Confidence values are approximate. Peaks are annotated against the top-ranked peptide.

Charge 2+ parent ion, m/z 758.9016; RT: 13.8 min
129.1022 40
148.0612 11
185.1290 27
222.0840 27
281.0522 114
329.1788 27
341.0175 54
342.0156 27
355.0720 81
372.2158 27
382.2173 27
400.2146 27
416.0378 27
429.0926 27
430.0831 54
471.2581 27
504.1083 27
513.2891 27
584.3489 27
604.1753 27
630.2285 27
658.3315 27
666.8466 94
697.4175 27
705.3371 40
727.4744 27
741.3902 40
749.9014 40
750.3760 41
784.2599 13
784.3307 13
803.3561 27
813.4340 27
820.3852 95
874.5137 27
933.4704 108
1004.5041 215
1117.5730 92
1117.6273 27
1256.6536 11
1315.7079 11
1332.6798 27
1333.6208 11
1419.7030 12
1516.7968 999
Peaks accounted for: y7 (820.3852); y8 (933.4704); y9 (1004.5041); y10 (1117.5730); y12 (1332.6798); y12++ (666.8466); b2 (185.1290); b4 (400.2146); b6 (584.3489); b7 (697.4175); y4-H2O (471.2581); y7-NH3 (803.3561); y12-NH3++ (658.3315); prec-H2O++ (749.9014); prec-NH3++ (750.3760); prec (1516.7968)
Assignment: ALSQLAIDSEEKGR (prob. 90%)
Mods: none
Intensity explained: 68%
Bonds covered: 5 of 13
Stretches of unproven order: A1-L2, S3-Q4, D8-R14

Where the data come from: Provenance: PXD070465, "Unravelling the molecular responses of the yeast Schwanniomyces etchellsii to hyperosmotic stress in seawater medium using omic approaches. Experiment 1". Cells lysed, protein cleaned on 1D SDS-PAGE gel, trypsin digestion; nanoLC C18, 45 min gradient, TripleTOF 6600plus in SWATH mode, spectral library from gel slices. Sample details: organism: Schwanniomyces etchellsii; strain: CECT 11406; material: yeast cells. Proteins were proteolysed with trypsin. MS/MS acquired on TripleTOF 6600+.